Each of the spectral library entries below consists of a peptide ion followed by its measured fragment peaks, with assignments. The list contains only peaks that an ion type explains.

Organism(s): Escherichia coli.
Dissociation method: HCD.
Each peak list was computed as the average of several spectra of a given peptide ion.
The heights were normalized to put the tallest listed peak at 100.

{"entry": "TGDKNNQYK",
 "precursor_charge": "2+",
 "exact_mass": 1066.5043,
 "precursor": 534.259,
 "peak_list": [[101.071,7,"imm(Q)"],[129.102,100,"y1-H2O"],[130.086,36,"y1-NH3"],[131.081,17,"a2"],[136.075,58,"imm(Y)"],[147.113,53,"y1"],[159.076,26,"b2"],[244.129,9,"int(DK)"],[274.102,12,"b3"],[310.175,33,"y2"],[315.645,7,"b6^2+"],[357.150,9,"int(NNQ)"],[389.197,7,"y6-NH3^2+"],[397.711,16,"y6^2+"],[421.208,8,"y3-NH3"],[455.225,14,"y7^2+"],[475.223,7,"y8-NH3^2+"],[483.735,30,"y8^2+"],[516.240,10,"b5"],[525.253,10,"prec-H2O^2+"],[525.747,18,"prec-NH3^2+"],[552.277,14,"y4"],[630.283,12,"b6"],[649.293,9,"y5-NH3"],[666.319,35,"y5"],[741.315,9,"b7-NH3"],[758.341,17,"b7"],[794.413,15,"y6"],[909.439,11,"y7"],[966.460,8,"y8"]]}
Reliability: high

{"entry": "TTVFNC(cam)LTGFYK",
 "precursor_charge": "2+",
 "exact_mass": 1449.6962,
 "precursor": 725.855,
 "peak_list": [[120.081,100,"imm(F)"],[129.102,63,"y1-H2O"],[130.087,63,"y1-NH3"],[136.076,76,"imm(Y)"],[147.113,55,"y1"],[159.077,21,"int(TG)"],[173.128,30,"int(TV-CO)"],[175.107,37,"a2"],[185.092,79,"b2-H2O"],[201.123,28,"int(TV)"],[203.103,44,"b2"],[284.161,33,"b3-H2O"],[310.177,31,"y2"],[457.246,18,"y3"],[514.265,29,"y4"],[615.314,31,"y5"]]}
Reliability: high

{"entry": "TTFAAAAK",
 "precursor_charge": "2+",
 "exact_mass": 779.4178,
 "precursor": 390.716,
 "peak_list": [[74.061,66,"a1"],[84.081,25,"imm(K-NH3)"],[120.081,60,"imm(F)"],[129.102,59,"y1-H2O"],[130.086,100,"y1-NH3"],[147.113,34,"y1"],[175.107,77,"a2"],[185.092,15,"b2-H2O"],[191.118,9,"int(FA-CO)"],[203.102,36,"b2"],[214.118,14,"int(AAA)"],[218.150,30,"y2"],[219.113,17,"int(FA)"],[285.155,9,"int(AAAA)"],[289.187,23,"y3"],[290.149,26,"int(FAA)"],[360.226,26,"y4"],[361.187,17,"int(FAAA)"],[431.261,42,"y5"],[578.329,58,"y6"],[679.377,8,"y7"]]}
Reliability: high

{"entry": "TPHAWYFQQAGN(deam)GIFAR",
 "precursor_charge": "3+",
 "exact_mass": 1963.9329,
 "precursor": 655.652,
 "peak_list": [[101.071,30,"imm(Q)"],[110.071,24,"imm(H)"],[120.081,100,"imm(F)"],[129.066,8,"int(AG)"],[136.076,29,"imm(Y)"],[158.092,7,"y1-NH3"],[159.092,7,"imm(W)"],[171.113,8,"a2"],[175.119,37,"y1"],[209.104,18,"int(HA)"],[235.120,14,"int(PH)"],[246.156,8,"y2"],[276.134,12,"int(FQ)"],[336.167,8,"b3"],[376.198,11,"y3-NH3"],[393.224,19,"y3"],[395.183,10,"int(HAW)"],[407.203,14,"b4"],[558.247,12,"int(HAWY)"],[563.330,61,"y5"],[593.284,13,"b5"],[678.359,17,"y6"],[735.379,61,"y7"],[738.335,9,"b6-H2O"],[756.345,28,"b6"],[806.416,39,"y8"],[903.414,12,"b7"],[917.451,10,"y9-NH3"],[934.474,15,"y9"]]}
Reliability: high

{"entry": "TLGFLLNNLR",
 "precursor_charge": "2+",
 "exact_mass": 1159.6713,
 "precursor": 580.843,
 "peak_list": [[86.097,100,"imm(L/I)"],[87.056,14,"imm(N)"],[120.081,13,"imm(F)"],[175.119,6,"y1"],[187.144,71,"a2"],[215.139,17,"b2"],[244.165,5,"a3"],[272.160,11,"b3"],[516.289,7,"y4"],[629.373,14,"y5"],[742.456,13,"y6"],[946.547,27,"y8"]]}
Reliability: high

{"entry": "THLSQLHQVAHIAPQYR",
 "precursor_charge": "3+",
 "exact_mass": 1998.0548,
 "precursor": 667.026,
 "peak_list": [[110.073,100,"imm(H)"],[175.120,38,"y1"],[239.117,60,"b2"],[352.201,14,"b3"],[563.298,20,"y4"],[634.341,26,"y5"],[660.351,11,"y11^2+"],[747.424,18,"y6"],[824.448,16,"y14^2+"],[880.986,20,"y15^2+"],[884.477,15,"y7"],[955.520,20,"y8"]]}
Reliability: high